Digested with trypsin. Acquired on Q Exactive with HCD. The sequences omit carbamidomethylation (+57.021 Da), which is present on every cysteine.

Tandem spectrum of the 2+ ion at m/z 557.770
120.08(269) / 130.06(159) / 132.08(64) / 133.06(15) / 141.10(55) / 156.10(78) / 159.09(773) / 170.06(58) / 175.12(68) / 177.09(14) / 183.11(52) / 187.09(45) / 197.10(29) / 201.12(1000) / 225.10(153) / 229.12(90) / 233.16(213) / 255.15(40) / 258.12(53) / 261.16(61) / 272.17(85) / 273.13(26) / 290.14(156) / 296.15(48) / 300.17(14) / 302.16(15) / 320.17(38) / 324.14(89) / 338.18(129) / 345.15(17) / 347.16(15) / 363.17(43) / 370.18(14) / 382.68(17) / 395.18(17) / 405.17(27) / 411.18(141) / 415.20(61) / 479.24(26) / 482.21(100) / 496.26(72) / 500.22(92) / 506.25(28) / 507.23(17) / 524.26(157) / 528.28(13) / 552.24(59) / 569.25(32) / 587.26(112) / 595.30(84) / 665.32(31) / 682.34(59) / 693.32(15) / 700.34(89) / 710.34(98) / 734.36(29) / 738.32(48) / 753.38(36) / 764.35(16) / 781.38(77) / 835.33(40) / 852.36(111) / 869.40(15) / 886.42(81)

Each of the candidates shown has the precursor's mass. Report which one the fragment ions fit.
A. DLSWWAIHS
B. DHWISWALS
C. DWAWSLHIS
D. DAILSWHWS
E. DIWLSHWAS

It is E, DIWLSHWAS.

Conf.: firm, 99%
Marked peaks:
m/z 201.12: a2
m/z 159.09: immonium W
m/z 524.26: int WLSH
m/z 225.10: int SH
m/z 411.18: int SHW
m/z 338.18: int LSH
m/z 587.26: y5
m/z 482.21: y4-H2O
m/z 500.22: y4
m/z 229.12: b2
m/z 700.34: y6
m/z 324.14: int HW
m/z 272.17: int IW-CO
m/z 886.42: y7
m/z 415.20: b3
m/z 258.12: int WA
m/z 296.15: int HW-CO
m/z 363.17: y3
m/z 320.17: int LSH-H2O
m/z 569.25: y5-H2O
m/z 734.36: b6-H2O
m/z 197.10: int SH-CO
m/z 395.18: int HWA
m/z 345.15: y3-H2O
m/z 300.17: int IW
m/z 177.09: y2
m/z 528.28: b4